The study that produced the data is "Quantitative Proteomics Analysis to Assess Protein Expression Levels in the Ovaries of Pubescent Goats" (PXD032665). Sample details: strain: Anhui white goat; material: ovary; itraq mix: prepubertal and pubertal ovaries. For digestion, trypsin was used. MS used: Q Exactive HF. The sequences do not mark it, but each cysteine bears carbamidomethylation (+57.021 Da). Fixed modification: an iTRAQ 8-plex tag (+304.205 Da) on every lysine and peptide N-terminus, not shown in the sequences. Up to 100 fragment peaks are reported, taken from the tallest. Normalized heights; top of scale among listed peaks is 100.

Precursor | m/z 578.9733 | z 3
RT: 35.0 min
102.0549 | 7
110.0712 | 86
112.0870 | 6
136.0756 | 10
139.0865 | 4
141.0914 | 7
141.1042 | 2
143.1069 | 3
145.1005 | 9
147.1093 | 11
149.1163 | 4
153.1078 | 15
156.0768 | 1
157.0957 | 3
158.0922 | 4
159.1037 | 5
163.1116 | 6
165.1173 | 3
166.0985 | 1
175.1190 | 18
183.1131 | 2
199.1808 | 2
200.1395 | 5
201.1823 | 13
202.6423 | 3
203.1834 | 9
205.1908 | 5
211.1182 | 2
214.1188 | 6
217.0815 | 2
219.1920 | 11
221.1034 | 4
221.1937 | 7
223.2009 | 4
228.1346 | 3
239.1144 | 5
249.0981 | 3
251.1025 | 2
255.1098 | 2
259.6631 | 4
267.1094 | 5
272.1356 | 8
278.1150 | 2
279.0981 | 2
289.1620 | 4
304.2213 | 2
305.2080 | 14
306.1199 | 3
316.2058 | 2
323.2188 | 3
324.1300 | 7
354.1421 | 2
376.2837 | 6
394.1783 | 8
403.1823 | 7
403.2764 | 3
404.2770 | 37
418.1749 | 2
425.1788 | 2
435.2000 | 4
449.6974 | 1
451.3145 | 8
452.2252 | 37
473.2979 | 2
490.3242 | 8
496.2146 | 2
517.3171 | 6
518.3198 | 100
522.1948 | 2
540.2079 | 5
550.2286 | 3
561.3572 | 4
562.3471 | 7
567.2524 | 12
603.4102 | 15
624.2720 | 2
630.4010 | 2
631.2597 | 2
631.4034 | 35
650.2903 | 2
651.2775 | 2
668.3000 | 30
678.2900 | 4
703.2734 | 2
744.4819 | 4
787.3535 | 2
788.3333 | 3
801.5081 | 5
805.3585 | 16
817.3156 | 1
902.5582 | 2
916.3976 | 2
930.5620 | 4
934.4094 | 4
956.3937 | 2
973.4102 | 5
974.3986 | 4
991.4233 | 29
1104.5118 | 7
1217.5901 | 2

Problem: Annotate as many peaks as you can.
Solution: 175.1190 (y1 +R), 289.1620 (y2 +N), 452.2252 (y3 +Y), 567.2524 (y4 +D), 668.3000 (y5 +T), 805.3585 (y6 +H), 403.1823 (y6^2), 934.4094 (y7 +E), 991.4233 (y8 +G), 496.2146 (y8^2), 1104.5118 (y9 +I), 1217.5901 (y10 +L), 404.2770 (b1 +V), 518.3198 (b2 +N), 631.4034 (b3 +L), 801.5081 (b5 +IG), 930.5620 (b6 +E), 158.0922 (y1-NH3), 272.1356 (y2-NH3), 435.2000 (y3-NH3), 550.2286 (y4-NH3), 650.2903 (y5-H2O), 651.2775 (y5-NH3), 787.3535 (y6-H2O), 788.3333 (y6-NH3), 394.1783 (y6-H2O^2), 916.3976 (y7-H2O), 973.4102 (y8-H2O), 974.3986 (y8-NH3), 376.2837 (a1), 490.3242 (a2), 603.4102 (a3), 902.5582 (a6), 200.1395 (internal-NL-CO), 211.1182 (internal-HT-CO), 217.0815 (internal-TD), 221.1034 (internal-HT-H2O), 228.1346 (internal-NL), 239.1144 (internal-HT), 249.0981 (internal-EH-H2O), 251.1025 (internal-DY-CO), 267.1094 (internal-EH), 278.1150 (internal-YN), 279.0981 (internal-DY), 306.1199 (internal-GEH-H2O), 324.1300 (internal-GEH), 354.1421 (internal-HTD), 425.1788 (internal-GEHT), 102.0549 (immonium E), 110.0712 (immonium H), 112.0870 (immonium R-NH3), 136.0756 (immonium Y)

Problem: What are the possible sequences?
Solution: VNLIGEHTDYNR (confidence 99%)

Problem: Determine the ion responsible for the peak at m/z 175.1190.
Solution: That peak, m/z 175.1190, is y1: the last residue (R), charge 1+.

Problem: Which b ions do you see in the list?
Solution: b1, b2, b3, b5 and b6.

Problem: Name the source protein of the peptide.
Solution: Galactokinase (GALK1, A0A8C2XVU8), residues 38 to 49.

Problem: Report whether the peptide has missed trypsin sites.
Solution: Missed sites: 0.